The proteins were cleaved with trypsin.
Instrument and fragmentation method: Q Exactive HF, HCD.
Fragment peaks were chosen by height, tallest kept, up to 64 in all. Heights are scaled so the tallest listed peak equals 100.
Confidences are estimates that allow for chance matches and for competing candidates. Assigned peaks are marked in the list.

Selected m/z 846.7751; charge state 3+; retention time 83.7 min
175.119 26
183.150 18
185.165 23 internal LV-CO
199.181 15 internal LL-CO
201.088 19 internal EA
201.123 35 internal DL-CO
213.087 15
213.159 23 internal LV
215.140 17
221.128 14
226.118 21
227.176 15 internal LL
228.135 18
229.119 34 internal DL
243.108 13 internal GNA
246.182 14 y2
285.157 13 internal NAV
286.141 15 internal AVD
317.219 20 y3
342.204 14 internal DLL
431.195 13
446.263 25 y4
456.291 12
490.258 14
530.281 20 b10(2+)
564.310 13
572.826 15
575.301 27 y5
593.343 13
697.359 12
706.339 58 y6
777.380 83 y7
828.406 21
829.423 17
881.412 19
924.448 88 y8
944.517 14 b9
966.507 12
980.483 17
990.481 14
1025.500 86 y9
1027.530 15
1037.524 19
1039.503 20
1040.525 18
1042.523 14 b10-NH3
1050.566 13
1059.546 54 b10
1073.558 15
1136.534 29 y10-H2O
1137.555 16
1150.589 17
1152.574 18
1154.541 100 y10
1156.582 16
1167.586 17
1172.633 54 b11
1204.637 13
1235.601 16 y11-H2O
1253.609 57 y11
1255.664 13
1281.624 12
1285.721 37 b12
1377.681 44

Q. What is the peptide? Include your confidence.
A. IKDVFGNAVDLLVETFAMEEAVK
Match probability: 0.99

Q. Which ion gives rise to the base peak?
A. The signal at m/z 1154.541 corresponds to y10, namely the last 10 residues (ETFAMEEAVK), charge 1+.

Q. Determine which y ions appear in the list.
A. y2, y3, y4, y5, y6, y7, y8, y9, y10 and y11.

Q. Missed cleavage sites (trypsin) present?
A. The chain stayed uncut after K2, which makes 1.